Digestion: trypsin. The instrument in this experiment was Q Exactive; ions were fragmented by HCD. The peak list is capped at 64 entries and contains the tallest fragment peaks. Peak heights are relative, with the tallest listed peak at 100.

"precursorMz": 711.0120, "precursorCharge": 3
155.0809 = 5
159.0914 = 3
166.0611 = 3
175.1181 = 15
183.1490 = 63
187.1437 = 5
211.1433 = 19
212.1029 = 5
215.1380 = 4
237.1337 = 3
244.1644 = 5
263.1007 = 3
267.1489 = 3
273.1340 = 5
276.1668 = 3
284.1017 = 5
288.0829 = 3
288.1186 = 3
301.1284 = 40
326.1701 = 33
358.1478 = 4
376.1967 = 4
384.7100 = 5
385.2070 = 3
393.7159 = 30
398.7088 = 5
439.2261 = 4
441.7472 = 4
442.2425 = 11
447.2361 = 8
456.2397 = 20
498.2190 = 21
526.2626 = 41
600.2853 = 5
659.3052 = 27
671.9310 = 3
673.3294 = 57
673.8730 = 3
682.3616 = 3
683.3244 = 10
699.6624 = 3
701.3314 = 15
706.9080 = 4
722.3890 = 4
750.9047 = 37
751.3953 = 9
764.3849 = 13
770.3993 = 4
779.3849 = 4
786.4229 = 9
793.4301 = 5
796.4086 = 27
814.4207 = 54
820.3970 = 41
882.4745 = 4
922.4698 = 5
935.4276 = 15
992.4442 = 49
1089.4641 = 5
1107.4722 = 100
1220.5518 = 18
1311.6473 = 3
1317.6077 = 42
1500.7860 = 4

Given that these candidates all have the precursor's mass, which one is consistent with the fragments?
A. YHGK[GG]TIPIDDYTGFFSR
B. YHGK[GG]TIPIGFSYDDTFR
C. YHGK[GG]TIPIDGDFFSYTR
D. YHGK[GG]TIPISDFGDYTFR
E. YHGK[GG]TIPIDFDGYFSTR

C
b and y ions matched in the spectrum: 13 for A, 11 for B, 19 for C, 11 for D and 14 for E.

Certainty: 0.99
Fragment matches: y_1 +R 175.1181 | y_2 +T 276.1668 | y_3 +Y 439.2261 | y_4 +S 526.2626 | y_5 +F 673.3294 | y_6 +F 820.3970 | y_7 +D 935.4276 | y_8 +G 992.4442 | y_9 +D 1107.4722 | y_10 +I 1220.5518 | y_11 +P 1317.6077 | y_11++ 659.3052 | b_2 +YH 301.1284 | b_3 +G 358.1478 | b_4 +K[GG] 600.2853 | b_5 +T 701.3314 | b_6 +I 814.4207 | b_7++ +P 456.2397 | b_11 1311.6473 | y_9-H2O 1089.4641 | b_5-H2O 683.3244 | b_6-H2O 796.4086 | b_6-H2O++ 398.7088 | b_7-H2O++ 447.2361 | a_2 273.1340 | a_6 786.4229 | internal-IP-CO 183.1490 | internal-TI-CO 187.1437 | internal-IP 211.1433 | internal-TI 215.1380 | internal-DF 263.1007 | internal-DGD 288.0829 | internal-PID 326.1701 | internal-PIDGD 498.2190